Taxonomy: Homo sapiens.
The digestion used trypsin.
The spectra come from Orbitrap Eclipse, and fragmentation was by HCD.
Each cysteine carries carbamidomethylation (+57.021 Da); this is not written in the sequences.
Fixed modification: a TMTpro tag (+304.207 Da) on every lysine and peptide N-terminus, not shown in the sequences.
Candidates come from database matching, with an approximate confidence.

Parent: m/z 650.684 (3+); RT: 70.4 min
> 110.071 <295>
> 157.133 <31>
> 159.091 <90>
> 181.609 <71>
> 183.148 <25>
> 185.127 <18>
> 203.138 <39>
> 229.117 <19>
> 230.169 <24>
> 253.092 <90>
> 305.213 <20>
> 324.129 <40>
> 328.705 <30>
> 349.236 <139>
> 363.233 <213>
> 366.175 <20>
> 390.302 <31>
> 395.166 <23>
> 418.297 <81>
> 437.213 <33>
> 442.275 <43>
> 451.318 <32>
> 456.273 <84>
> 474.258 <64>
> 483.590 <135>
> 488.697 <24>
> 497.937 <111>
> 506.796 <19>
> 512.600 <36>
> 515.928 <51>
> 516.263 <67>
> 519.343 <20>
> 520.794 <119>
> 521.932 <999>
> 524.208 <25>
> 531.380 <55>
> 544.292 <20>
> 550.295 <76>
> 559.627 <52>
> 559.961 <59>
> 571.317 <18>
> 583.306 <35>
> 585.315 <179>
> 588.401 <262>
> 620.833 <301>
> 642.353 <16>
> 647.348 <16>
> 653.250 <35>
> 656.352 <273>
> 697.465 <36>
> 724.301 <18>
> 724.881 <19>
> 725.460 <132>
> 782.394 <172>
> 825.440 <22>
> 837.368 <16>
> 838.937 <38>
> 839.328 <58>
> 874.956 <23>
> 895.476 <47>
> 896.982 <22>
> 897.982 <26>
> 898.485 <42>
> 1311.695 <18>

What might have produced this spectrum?
* LLGHWEEAAHDLALA (prob. 0.99)

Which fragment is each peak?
{"immonium H": 110.071, "immonium W": 159.091, "y2-H2O": 185.127, "y2": 203.138, "internal DL": 229.117, "internal HD": 253.092, "whole tag": 305.213, "internal AHD": 324.129, "b4 2+": 363.233, "internal HDL": 366.175, "a1": 390.302, "internal AAHD": 395.166, "b1": 418.297, "internal AHDL": 437.213, "b5 2+": 456.273, "b6 2+": 520.794, "b2": 531.380, "b7 2+": 585.315, "b3": 588.401, "b8 2+": 620.833, "b9-H2O 2+": 647.348, "b9 2+": 656.352, "a4": 697.465, "b10 2+": 724.881, "b4": 725.460, "b11 2+": 782.394, "b12 2+": 838.937, "b9": 1311.695}

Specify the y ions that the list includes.
y2.

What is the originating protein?
Putative protein FAM10A4 (ST13P4, Q8IZP2), residues 190 to 204 (other genes whose proteins hold it: 1).